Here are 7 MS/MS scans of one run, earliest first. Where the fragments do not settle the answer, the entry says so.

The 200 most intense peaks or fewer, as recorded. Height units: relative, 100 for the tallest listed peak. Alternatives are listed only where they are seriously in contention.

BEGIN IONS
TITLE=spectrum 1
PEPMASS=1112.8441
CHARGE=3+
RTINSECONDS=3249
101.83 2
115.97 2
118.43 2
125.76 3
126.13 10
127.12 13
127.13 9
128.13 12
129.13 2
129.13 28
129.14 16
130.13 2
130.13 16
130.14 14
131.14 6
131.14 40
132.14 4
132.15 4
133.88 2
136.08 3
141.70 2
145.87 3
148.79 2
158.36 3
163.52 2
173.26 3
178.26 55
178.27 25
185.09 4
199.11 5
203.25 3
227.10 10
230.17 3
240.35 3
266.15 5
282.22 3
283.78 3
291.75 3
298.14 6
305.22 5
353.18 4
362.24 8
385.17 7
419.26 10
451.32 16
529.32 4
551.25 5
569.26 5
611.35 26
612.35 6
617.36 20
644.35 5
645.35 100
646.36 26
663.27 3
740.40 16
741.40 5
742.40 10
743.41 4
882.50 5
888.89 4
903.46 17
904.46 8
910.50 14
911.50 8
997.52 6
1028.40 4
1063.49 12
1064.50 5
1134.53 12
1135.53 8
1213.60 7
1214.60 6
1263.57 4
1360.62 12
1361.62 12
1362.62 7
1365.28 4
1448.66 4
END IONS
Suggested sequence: (tmtpro)-GGPEPPASSEMDDNSLSPEAC(cam)YEC(cam)K(tmtpro) as its M+1 isotope
Confidence: probable
Alternatives: (tmtpro)-GGPEPPASSEMDDN(deam)SLSPEAC(cam)YEC(cam)K(tmtpro) (unlikely)
The 1 Da shift has two readings: isotope or deamidation.
Calculated monoisotopic mass: 3334.4925 Da
Explained intensity: 79%
Backbone bonds with an ion: 15 of 24
Source protein: Fibrillin-1 (Fbn1, Q61554)
Order not shown by the fragments: P3-E4, P6-A7, S9-E10, M11-S17
Peak assignments (best match): 451.32 [y1], 611.35 [y2], 740.40 [y3], 903.46 [y4], 1063.49 [y5], 1134.53 [y6], 1263.57 [y7], 1360.62 [y8], 362.24 [b1], 419.26 [b2], 645.35 [b4], 742.40 [b5], 910.50 [b7], 997.52 [b8], 1213.60 [b10], 617.36 [a4], 882.50 [a7], 185.09 [internal SP], 199.11 [internal PE-CO], 227.10 [internal PE], 266.15 [internal PPA], 298.14 [internal PEA], 353.18 [internal PPAS], 385.17 [internal SPEA], 569.26 [internal PPASSE], 136.08 [imm Y], 305.22 [whole tag], 126.13 [reporter ion], 127.12 [reporter ion], 127.13 [reporter ion], 128.13 [reporter ion], 129.13 [reporter ion], 129.13 [reporter ion], 129.14 [reporter ion], 130.13 [reporter ion], 130.13 [reporter ion], 130.14 [reporter ion], 131.14 [reporter ion], 131.14 [reporter ion], 132.14 [reporter ion], 132.15 [reporter ion], 612.35 [y2 13C], 646.36 [b4 13C], 741.40 [y3 13C], 904.46 [y4 13C], 911.50 [b7 13C], 1064.50 [y5 13C], 1135.53 [y6 13C], 1214.60 [b10 13C], 1361.62 [y8 13C], 1362.62 [y8 13C2]

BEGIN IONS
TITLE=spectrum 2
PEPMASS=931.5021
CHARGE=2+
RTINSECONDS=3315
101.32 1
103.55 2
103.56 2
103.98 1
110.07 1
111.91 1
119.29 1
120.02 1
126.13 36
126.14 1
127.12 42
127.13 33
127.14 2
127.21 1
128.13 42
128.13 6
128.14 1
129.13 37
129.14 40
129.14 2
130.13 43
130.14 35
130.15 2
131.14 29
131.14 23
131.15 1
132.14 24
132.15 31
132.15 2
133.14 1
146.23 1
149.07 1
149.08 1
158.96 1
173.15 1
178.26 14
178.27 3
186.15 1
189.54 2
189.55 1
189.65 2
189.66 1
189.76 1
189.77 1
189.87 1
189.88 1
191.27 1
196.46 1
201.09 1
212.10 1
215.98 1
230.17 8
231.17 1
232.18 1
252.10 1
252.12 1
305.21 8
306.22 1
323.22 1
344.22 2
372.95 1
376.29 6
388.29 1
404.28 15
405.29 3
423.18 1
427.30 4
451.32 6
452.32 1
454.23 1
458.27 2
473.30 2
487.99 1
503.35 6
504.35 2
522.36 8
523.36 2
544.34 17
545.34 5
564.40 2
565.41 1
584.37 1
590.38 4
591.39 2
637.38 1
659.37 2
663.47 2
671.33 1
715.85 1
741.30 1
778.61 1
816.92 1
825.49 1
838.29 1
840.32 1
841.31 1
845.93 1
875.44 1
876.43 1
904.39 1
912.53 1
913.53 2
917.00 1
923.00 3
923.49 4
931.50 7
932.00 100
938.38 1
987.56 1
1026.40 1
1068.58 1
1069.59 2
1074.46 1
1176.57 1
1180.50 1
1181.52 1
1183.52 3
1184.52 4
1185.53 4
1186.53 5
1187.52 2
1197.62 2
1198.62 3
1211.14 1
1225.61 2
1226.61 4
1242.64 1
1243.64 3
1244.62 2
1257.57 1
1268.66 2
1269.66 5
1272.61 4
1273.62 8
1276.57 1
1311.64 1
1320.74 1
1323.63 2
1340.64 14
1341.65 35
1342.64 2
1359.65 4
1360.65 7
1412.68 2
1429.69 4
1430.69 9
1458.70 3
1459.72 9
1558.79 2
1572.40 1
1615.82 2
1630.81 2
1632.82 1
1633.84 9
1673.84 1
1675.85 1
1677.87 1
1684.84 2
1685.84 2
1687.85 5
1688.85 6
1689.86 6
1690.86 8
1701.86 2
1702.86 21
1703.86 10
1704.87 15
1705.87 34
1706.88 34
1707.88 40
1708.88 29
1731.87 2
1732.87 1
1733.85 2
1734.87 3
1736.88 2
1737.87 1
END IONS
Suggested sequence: (tmtpro)-VVSPWNSEDAK(tmtpro) with a sodium ion in place of a proton (+21.982 Da); the site is not settled
Confidence: probable
Source protein: Pyruvate dehydrogenase E1 component subunit beta, mitochondrial (Pdhb, Q9D051)
Peak assignments: 451.32 [y1], 522.36 [y2], 637.38 [y3], 875.44 [y5], 1272.61 [y8], 1359.65 [y9], 404.28 [b1], 503.35 [b2], 590.38 [b3], 987.56 [b6], 1225.61 [b8], 1340.64 [b9], 1341.65 [y9-H2O], 671.33 [y9-H2O(2+)], 376.29 [a1], 1197.62 [a8], 931.50 [precursor(2+)], 305.21 [whole tag], 126.13 [reporter ion], 126.14 [reporter ion], 127.12 [reporter ion], 127.13 [reporter ion], 127.14 [reporter ion], 128.13 [reporter ion], 128.13 [reporter ion], 128.14 [reporter ion], 129.13 [reporter ion], 129.14 [reporter ion], 129.14 [reporter ion], 130.13 [reporter ion], 130.14 [reporter ion], 130.15 [reporter ion], 131.14 [reporter ion], 131.14 [reporter ion], 131.15 [reporter ion], 132.14 [reporter ion], 132.15 [reporter ion], 132.15 [reporter ion], 133.14 [reporter ion], 306.22 [whole tag 13C], 405.29 [b1 13C], 452.32 [y1 13C], 504.35 [b2 13C], 523.36 [y2 13C], 591.39 [b3 13C], 1198.62 [a8 13C], 1342.64 [y9-H2O 13C]

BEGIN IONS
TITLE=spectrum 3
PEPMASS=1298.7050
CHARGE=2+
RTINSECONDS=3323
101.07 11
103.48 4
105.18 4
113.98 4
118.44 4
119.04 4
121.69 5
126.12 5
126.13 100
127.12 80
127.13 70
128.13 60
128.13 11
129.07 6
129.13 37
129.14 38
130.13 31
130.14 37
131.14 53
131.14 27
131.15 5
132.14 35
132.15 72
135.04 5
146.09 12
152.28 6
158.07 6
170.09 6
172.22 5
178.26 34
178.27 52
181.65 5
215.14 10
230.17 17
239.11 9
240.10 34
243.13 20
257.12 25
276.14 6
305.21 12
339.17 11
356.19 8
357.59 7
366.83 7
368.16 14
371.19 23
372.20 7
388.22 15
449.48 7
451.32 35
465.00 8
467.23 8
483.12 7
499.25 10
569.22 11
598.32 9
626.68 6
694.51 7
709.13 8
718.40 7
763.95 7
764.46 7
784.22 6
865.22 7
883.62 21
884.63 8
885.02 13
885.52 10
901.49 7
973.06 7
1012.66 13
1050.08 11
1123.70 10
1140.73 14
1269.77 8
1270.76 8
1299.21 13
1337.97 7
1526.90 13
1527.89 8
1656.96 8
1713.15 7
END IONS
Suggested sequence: LEQQVDDLEGSLEQEK(tmtpro)K(tmtpro)
Confidence: confident
Calculated monoisotopic mass: 2595.3889 Da
Explained intensity: 66%
Backbone bonds with an ion: 11 of 16
Order not shown by the fragments: L1-E2, L8-E9, G10-L12
Peak assignments: 451.32 [y1], 883.62 [y2], 1012.66 [y3], 1140.73 [y4], 1269.77 [y5], 1526.90 [y8], 885.02 [y10(2+)], 243.13 [b2], 371.19 [b3], 499.25 [b4], 598.32 [b5], 1123.70 [y4-NH3], 215.14 [a2], 356.19 [internal QQV], 101.07 [imm Q], 305.21 [whole tag], 126.12 [reporter ion], 126.13 [reporter ion], 127.12 [reporter ion], 127.13 [reporter ion], 128.13 [reporter ion], 128.13 [reporter ion], 129.13 [reporter ion], 129.14 [reporter ion], 130.13 [reporter ion], 130.14 [reporter ion], 131.14 [reporter ion], 131.14 [reporter ion], 131.15 [reporter ion], 132.14 [reporter ion], 132.15 [reporter ion], 372.20 [b3 13C], 884.63 [y2 13C], 885.52 [y10(2+) 13C], 1270.76 [y5 13C]

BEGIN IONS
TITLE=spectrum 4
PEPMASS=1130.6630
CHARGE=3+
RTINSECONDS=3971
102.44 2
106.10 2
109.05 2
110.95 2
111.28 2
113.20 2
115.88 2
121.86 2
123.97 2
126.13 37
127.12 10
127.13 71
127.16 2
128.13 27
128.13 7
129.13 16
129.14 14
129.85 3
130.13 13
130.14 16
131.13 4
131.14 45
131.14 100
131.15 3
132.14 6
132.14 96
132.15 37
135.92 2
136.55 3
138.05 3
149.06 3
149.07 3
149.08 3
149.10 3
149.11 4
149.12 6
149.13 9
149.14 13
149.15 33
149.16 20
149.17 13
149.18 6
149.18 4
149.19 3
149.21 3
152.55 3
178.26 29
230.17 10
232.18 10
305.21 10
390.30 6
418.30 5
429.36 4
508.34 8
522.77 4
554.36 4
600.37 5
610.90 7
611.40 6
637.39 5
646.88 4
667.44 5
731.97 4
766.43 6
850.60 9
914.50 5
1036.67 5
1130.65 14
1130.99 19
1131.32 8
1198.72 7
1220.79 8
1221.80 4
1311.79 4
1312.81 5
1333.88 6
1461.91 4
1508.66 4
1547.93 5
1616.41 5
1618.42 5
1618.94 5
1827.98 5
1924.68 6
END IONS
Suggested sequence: (tmtpro)-LK(tmtpro)GEALLQTPEC(cam)EIK(tmtpro)EEGK(tmtpro) as its M+1 isotope
Confidence: confident
Calculated monoisotopic mass: 3387.9430 Da
Explained intensity: 65%
Backbone bonds with an ion: 10 of 18
Source protein: Titin (Ttn, A2ASS6)
Order not shown by the fragments: G3-E4, Q8-I14, G18-K19
Peak assignments: 508.34 [y2], 637.39 [y3], 766.43 [y4], 1198.72 [y5], 418.30 [b1], 850.60 [b2], 1036.67 [b4], 554.36 [b5(2+)], 1220.79 [b6], 610.90 [b6(2+)], 1333.88 [b7], 667.44 [b7(2+)], 390.30 [a1], 305.21 [whole tag], 126.13 [reporter ion], 127.12 [reporter ion], 127.13 [reporter ion], 128.13 [reporter ion], 128.13 [reporter ion], 129.13 [reporter ion], 129.14 [reporter ion], 130.13 [reporter ion], 130.14 [reporter ion], 131.13 [reporter ion], 131.14 [reporter ion], 131.14 [reporter ion], 131.15 [reporter ion], 132.14 [reporter ion], 132.14 [reporter ion], 132.15 [reporter ion], 611.40 [b6(2+) 13C], 1221.80 [b6 13C]

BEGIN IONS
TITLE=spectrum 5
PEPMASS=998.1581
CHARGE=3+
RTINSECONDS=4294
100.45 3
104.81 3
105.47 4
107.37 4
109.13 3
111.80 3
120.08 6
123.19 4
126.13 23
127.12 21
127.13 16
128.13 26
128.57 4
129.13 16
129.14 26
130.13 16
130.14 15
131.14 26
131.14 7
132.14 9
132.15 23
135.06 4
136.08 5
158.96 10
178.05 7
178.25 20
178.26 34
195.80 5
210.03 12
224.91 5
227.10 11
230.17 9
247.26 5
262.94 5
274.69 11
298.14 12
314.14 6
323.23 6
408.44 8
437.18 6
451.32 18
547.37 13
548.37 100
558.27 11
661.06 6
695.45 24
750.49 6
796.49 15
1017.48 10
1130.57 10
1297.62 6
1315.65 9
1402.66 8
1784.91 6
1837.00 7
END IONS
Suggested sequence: ATFHTPFSQLGQSPEAC(cam)SSYTFPK(tmtpro)
Confidence: probable
Calculated monoisotopic mass: 2991.4397 Da
Explained intensity: 70%
Backbone bonds with an ion: 9 of 23
Source protein: Enoyl-CoA delta isomerase 2 (Eci2, Q9WUR2)
Order not shown by the fragments: A1-T5, P6-Q9, G11-Q12, P14-Y20
Peak assignments: 451.32 [y1], 548.37 [y2], 274.69 [y2(2+)], 695.45 [y3], 796.49 [y4], 558.27 [b5], 1017.48 [b9], 1130.57 [b10], 1315.65 [b12], 1402.66 [b13], 1297.62 [b12-H2O], 227.10 [internal PE], 298.14 [internal PEA], 314.14 [internal SPE], 120.08 [imm F], 136.08 [imm Y], 126.13 [reporter ion], 127.12 [reporter ion], 127.13 [reporter ion], 128.13 [reporter ion], 129.13 [reporter ion], 129.14 [reporter ion], 130.13 [reporter ion], 130.14 [reporter ion], 131.14 [reporter ion], 131.14 [reporter ion], 132.14 [reporter ion], 132.15 [reporter ion]

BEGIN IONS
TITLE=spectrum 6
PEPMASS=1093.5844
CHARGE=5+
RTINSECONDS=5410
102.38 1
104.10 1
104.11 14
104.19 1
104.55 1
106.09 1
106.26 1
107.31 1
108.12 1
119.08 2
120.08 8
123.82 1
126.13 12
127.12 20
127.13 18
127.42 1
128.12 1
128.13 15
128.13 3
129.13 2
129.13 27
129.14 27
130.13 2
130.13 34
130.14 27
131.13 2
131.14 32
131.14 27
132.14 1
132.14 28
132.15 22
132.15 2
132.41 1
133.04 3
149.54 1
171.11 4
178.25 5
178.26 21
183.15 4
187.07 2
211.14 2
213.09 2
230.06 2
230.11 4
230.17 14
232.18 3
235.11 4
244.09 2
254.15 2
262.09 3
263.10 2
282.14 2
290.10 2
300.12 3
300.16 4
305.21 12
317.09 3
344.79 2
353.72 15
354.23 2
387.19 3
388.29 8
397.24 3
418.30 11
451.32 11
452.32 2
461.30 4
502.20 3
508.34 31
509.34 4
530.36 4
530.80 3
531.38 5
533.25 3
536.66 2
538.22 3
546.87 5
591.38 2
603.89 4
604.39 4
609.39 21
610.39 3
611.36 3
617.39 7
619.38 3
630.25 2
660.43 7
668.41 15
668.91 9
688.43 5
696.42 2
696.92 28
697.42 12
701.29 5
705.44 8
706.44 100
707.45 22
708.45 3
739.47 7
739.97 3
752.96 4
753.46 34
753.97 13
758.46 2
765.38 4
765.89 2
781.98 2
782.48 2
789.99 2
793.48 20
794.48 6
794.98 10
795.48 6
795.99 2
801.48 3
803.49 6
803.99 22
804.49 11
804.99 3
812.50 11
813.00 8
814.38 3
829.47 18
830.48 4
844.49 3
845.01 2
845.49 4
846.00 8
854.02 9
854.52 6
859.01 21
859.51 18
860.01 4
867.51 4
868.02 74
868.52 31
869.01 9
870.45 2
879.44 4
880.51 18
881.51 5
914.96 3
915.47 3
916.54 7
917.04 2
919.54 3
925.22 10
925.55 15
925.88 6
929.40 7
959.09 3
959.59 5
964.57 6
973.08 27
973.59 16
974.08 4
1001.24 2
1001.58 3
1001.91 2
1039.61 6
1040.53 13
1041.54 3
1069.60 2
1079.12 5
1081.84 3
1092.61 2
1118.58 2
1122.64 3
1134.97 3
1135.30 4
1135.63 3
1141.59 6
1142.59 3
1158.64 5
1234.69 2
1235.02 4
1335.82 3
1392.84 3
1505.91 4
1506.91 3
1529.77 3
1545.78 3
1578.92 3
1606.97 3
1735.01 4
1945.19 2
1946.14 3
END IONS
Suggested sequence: (tmtpro)-LLEK(tmtpro)NEGITQPLPDSPK(tmtpro)PMGTDQAIDALSSDFTC(cam)SSPTGK(tmtpro) as its M+1 isotope
Confidence: probable
Calculated monoisotopic mass: 5461.8743 Da
Explained intensity: 81%
Backbone bonds with an ion: 26 of 39
Source protein: Calpastatin (Cast, P51125)
Order not shown by the fragments: P13-D14, P16-K17, P18-M19, G20-Q23, I25-F32
Peak assignments: 451.32 [y1], 508.34 [y2], 609.39 [y3], 706.44 [y4], 353.72 [y4(2+)], 793.48 [y5], 397.24 [y5(2+)], 880.51 [y6], 1040.53 [y7], 1141.59 [y8], 418.30 [b1], 531.38 [b2], 660.43 [b3], 546.87 [b4(2+)], 603.89 [b5(2+)], 1335.82 [b6], 668.41 [b6(2+)], 1392.84 [b7], 696.92 [b7(2+)], 1505.91 [b8], 753.46 [b8(2+)], 1606.97 [b9], 803.99 [b9(2+)], 1735.01 [b10], 868.02 [b10(2+)], 916.54 [b11(2+)], 973.08 [b12(2+)], 1079.12 [b14(2+)], 1122.64 [b15(2+)], 925.22 [b17(3+)], 1001.24 [b19(3+)], 1134.97 [b23(3+)], 1158.64 [b24(3+)], 591.38 [y3-H2O], 688.43 [y4-H2O], 794.98 [b9-H2O(2+)], 859.01 [b10-H2O(2+)], 964.57 [b12-NH3(2+)], 171.11 [internal GI], 183.15 [internal PL-CO], 187.07 [internal EG], 211.14 [internal PL], 213.09 [internal PD], 230.11 [internal TQ], 235.11 [internal DF-CO], 244.09 [internal NE], 262.09 [internal TC(cam)], 263.10 [internal DF], 282.14 [internal EGI-H2O], 290.10 [internal SSD], 300.12 [internal PDS], 300.16 [internal EGI], 387.19 [internal DALS], 502.20 [internal PMGTD], 530.36 [internal PK(tmtpro)], 617.39 [internal SPK(tmtpro)], 630.25 [internal PMGTDQ], 758.46 [internal PK(tmtpro)PM], 829.47 [internal PDSPK(tmtpro)], 120.08 [imm F], 133.04 [imm C(cam)], 305.21 [whole tag], 126.13 [reporter ion], 127.12 [reporter ion], 127.13 [reporter ion], 128.12 [reporter ion], 128.13 [reporter ion], 128.13 [reporter ion], 129.13 [reporter ion], 129.13 [reporter ion], 129.14 [reporter ion], 130.13 [reporter ion], 130.13 [reporter ion], 130.14 [reporter ion], 131.13 [reporter ion], 131.14 [reporter ion], 131.14 [reporter ion], 132.14 [reporter ion], 132.14 [reporter ion], 132.15 [reporter ion], 132.15 [reporter ion], 354.23 [y4(2+) 13C], 452.32 [y1 13C], 509.34 [y2 13C], 604.39 [b5(2+) 13C], 610.39 [y3 13C], 668.91 [b6(2+) 13C], 697.42 [b7(2+) 13C], 707.45 [y4 13C], 708.45 [y4 13C2], 753.97 [b8(2+) 13C], 794.48 [y5 13C], 795.48 [b9-H2O(2+) 13C], 795.99 [b9-H2O(2+) 13C2], 804.49 [b9(2+) 13C], 804.99 [b9(2+) 13C2], 830.48 [internal PDSPK(tmtpro) 13C], 859.51 [b10-H2O(2+) 13C], 860.01 [b10-H2O(2+) 13C2], 868.52 [b10(2+) 13C], 869.01 [b10(2+) 13C2], 881.51 [y6 13C], 917.04 [b11(2+) 13C], 925.55 [b17(3+) 13C], 925.88 [b17(3+) 13C2], 973.59 [b12(2+) 13C], 974.08 [b12(2+) 13C2], 1001.58 [b19(3+) 13C], 1001.91 [b19(3+) 13C2], 1041.54 [y7 13C], 1135.30 [b23(3+) 13C], 1142.59 [y8 13C], 1506.91 [b8 13C]

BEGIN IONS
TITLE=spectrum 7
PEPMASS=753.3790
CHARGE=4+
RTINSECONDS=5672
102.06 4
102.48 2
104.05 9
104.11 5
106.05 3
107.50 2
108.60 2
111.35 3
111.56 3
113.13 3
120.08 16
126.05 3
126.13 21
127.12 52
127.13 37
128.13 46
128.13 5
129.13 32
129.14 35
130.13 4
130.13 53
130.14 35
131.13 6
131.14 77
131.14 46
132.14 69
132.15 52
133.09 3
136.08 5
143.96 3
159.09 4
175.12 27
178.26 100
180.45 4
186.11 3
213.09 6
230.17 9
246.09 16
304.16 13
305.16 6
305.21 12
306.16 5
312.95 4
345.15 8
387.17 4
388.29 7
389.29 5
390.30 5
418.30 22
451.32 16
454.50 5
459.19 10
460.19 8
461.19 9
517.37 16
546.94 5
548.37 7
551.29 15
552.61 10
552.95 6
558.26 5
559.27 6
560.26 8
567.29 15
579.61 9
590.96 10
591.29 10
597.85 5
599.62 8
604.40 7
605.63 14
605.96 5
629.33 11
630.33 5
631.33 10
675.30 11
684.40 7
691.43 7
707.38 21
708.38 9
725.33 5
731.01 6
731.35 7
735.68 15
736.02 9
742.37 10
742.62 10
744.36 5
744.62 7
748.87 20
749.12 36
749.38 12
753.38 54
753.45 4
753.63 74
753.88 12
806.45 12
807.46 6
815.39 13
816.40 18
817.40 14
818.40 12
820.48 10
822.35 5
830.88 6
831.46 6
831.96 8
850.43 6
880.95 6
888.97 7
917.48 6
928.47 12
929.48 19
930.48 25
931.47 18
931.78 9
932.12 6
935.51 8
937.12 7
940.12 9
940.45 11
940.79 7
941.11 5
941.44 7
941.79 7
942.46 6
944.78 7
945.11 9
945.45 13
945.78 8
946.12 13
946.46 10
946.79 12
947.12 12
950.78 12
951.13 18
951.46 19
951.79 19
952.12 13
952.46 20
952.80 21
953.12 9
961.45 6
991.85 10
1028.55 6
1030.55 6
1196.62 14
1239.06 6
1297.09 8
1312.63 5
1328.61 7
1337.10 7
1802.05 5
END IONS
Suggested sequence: unidentified

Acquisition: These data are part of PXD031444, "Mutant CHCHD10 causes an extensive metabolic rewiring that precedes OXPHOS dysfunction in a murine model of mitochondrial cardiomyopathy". organism=Mus musculus. The sample: material: heart. Cleavage enzyme: trypsin. Instrument: Orbitrap Fusion Lumos; fragmentation: HCD.